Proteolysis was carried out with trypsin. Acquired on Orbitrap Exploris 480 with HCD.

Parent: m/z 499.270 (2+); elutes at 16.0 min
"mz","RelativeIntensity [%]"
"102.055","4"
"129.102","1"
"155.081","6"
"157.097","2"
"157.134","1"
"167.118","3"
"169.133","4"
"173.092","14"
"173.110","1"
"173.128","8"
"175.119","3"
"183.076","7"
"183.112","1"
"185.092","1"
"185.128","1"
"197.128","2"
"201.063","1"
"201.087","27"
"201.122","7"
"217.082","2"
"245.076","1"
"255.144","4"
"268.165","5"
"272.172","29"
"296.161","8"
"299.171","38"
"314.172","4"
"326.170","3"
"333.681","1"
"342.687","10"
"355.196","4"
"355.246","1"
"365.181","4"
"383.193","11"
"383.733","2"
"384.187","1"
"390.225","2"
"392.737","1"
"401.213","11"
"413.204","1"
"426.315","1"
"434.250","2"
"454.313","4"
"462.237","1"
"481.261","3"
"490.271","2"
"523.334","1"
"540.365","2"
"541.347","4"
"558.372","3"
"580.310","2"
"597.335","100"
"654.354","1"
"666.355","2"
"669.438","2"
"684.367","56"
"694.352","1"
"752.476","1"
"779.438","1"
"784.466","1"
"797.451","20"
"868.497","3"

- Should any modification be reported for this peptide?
  No, there is none to report.

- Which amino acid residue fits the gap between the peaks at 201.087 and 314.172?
  Gap of 113.085 observed, consistent with residue mass 113.084 for leucine or isoleucine (L/I).

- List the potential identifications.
  EALSPVEPR 99%

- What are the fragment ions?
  [(102.055, "a1"), (157.097, "SP-CO internal"), (157.134, "AL-CO internal"), (169.133, "PV-CO internal"), (173.092, "a2"), (173.128, "LS-CO internal"), (175.119, "y1"), (183.076, "b2-H2O"), (183.112, "LS-H2O internal"), (185.092, "SP internal"), (185.128, "AL internal"), (197.128, "PV internal"), (201.087, "b2"), (201.122, "LS internal"), (255.144, "y2-NH3"), (272.172, "y2"), (296.161, "b3-H2O"), (299.171, "y5 2+"), (314.172, "b3"), (326.170, "PVE internal"), (333.681, "y6-H2O 2+"), (342.687, "y6 2+"), (383.193, "b4-H2O"), (384.187, "y3-NH3"), (390.225, "y7-H2O 2+"), (401.213, "y3"), (413.204, "SPVE internal"), (580.310, "y5-NH3"), (666.355, "y6-H2O"), (684.367, "y6"), (779.438, "y7-H2O"), (797.451, "y7")]

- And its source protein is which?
  Transcription termination/antitermination protein NusA (nusA, B2UQQ4), residues 290 to 298.

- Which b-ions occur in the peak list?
  b2 and b3.